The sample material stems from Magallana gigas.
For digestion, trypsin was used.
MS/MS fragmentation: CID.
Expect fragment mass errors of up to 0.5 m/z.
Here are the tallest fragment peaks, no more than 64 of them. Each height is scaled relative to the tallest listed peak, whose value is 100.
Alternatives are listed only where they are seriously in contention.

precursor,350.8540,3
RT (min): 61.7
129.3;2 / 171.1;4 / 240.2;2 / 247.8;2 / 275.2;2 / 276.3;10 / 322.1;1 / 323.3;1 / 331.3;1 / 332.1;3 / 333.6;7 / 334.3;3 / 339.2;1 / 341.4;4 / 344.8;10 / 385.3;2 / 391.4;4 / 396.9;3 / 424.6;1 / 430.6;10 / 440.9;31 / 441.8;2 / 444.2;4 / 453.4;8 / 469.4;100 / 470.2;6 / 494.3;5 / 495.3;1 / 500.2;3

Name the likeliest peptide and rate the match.
LGVDDFEKK 99%

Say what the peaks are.
171.1 (b2), 275.2 (y2), 276.3 (y4++), 333.6 (y5++), 344.8 (precursor-H2O+++), 385.3 (b4), 391.4 (y6++), 440.9 (y7++), 469.4 (y8++), 500.2 (b5)

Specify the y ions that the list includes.
y2, y4, y5, y6, y7 and y8.

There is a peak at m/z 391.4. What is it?
Ion: y6++. m/z: 391.4. Corresponds to the last 6 residues (DDFEKK), charge 2+.

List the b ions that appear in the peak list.
b2, b4 and b5.

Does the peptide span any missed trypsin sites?
n = 1; after K8.